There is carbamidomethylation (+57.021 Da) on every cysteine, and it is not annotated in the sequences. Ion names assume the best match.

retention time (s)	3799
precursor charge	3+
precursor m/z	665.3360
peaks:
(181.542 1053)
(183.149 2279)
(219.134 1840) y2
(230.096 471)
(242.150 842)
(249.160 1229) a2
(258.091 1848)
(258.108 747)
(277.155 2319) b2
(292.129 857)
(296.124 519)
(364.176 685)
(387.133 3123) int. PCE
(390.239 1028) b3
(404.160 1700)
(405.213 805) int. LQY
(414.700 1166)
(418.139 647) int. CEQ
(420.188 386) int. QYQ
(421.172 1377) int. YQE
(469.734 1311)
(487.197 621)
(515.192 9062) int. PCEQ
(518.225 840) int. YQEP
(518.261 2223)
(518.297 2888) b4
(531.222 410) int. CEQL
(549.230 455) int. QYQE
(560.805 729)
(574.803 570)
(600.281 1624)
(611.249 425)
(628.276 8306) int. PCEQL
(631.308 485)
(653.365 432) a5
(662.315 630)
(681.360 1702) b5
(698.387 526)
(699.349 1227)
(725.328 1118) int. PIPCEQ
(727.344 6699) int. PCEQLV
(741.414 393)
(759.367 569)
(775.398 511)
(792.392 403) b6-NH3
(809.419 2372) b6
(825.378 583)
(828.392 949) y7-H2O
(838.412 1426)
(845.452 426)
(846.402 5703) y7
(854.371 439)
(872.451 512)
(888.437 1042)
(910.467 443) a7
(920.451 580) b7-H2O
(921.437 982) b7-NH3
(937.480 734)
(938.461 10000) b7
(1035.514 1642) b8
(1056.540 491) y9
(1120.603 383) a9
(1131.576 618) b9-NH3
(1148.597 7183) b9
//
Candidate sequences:
#1 YLLQYQEPIPCEQLVT | 99%
PTMs: only the fixed ones
Precursor error: -0.2 ppm
Explained intensity: 72%
Cleavages seen: 9 of 15
From protein: Proteasome subunit alpha type-4 (PSMA4, P25789)
Species: Homo sapiens
Precursor neutral mass: 1992.986 Da
Peptide ends: one end was not made by the enzyme
Residues whose order the peaks leave open: Y1-L2, P10-L14, V15-T16

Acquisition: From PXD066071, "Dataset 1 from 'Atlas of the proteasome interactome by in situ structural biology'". Sampled organism(s): Homo sapiens. Cells crosslinked with SDA and UV, streptavidin pull-down, TEV elution, digestion; peptides fractionated by size exclusion (Superdex 30) then SCX; Orbitrap Eclipse, BoxCar acquisition, optional FAIMS. Sample details: treatment: in situ SDA crosslinking with UV; fraction: SEC fraction 7. Peptides were produced with trypsin as the protease. The mass spectrometer was Orbitrap Eclipse.